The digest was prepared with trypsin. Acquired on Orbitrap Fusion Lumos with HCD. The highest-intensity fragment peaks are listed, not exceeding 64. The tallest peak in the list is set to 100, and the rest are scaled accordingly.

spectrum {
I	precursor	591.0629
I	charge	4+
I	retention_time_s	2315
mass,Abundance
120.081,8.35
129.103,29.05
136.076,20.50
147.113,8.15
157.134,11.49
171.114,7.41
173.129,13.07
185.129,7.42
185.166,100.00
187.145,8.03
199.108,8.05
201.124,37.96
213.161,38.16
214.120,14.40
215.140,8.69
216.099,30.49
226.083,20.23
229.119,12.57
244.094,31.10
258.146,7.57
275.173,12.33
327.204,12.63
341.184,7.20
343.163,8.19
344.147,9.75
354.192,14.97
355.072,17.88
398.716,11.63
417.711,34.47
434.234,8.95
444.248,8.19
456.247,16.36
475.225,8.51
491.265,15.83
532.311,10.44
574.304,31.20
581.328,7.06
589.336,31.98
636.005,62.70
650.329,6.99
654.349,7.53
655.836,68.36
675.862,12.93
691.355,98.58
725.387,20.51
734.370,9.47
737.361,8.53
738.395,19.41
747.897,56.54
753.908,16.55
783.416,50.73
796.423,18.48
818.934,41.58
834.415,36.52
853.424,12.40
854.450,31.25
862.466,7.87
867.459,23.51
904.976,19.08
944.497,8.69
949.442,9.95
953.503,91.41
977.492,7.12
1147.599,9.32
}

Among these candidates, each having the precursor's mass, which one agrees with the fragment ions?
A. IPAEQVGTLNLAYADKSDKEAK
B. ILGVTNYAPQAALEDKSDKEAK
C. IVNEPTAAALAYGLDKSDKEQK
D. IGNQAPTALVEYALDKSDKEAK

IVNEPTAAALAYGLDKSDKEQK, listed as C.

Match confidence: 99%
Matched peaks: 129.103: y1-H2O; 136.076: immonium Y; 147.113: y1; 157.134: int. AL-CO; 171.114: int. GL; 185.129: int. AL; 185.166: a2; 199.108: int. PT; 201.124: int. LD-CO; 213.161: b2; 214.120: int. VN; 216.099: int. NE-CO; 226.083: int. NE-H2O; 229.119: int. LD; 244.094: int. NE; 258.146: y2-NH3; 275.173: y2; 327.204: b3; 341.184: int. PTAA; 343.163: int. VNE; 444.248: int. LDKS; 456.247: b4; 532.311: y4; 574.304: y10 2+; 636.005: y18 3+; 654.349: b6; 655.836: y11 2+; 691.355: y12 2+; 725.387: b7; 734.370: y6; 747.897: y13 2+; 783.416: y14 2+; 796.423: b8; 818.934: y15 2+; 854.450: y16 2+; 862.466: y7; 867.459: b9; 904.976: y17 2+; 944.497: y18-H2O 2+; 953.503: y18 2+; 977.492: y8; 1147.599: y10